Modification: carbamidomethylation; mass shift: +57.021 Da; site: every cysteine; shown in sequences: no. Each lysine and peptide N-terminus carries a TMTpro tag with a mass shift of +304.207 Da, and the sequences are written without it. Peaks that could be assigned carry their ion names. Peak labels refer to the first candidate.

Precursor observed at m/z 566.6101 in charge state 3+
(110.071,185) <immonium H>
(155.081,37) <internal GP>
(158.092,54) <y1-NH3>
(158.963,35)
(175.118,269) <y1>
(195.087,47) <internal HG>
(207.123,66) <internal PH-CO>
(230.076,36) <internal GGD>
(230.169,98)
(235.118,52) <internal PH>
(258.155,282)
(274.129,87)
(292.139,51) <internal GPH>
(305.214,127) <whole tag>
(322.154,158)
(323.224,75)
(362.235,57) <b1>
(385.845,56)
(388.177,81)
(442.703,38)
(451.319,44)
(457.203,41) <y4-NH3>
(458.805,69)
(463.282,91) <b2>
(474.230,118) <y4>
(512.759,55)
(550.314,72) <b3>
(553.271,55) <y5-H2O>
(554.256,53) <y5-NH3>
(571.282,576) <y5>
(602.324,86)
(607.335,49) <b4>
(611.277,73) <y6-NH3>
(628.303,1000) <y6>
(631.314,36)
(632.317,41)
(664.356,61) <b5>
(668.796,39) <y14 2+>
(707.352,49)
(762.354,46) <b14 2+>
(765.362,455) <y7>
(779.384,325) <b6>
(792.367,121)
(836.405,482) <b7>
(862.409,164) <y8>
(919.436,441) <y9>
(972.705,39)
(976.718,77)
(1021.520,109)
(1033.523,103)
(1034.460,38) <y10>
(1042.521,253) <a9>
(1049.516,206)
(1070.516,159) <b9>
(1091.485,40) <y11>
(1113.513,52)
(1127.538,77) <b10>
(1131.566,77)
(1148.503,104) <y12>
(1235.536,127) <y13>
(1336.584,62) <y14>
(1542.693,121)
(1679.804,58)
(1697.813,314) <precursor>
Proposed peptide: GTSGGDGPHGPP[Oxidation]GER
Reliability: 0.70
Alternatives: something unlisted, 0.30

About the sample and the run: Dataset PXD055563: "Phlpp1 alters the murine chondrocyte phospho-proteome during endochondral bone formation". Source species: Mus musculus. Conditions of this sample: material: chondrocytes; extract: total protein (unenriched); fraction: 10. Protease for the digest: trypsin. Spectra were acquired on Orbitrap Fusion Lumos.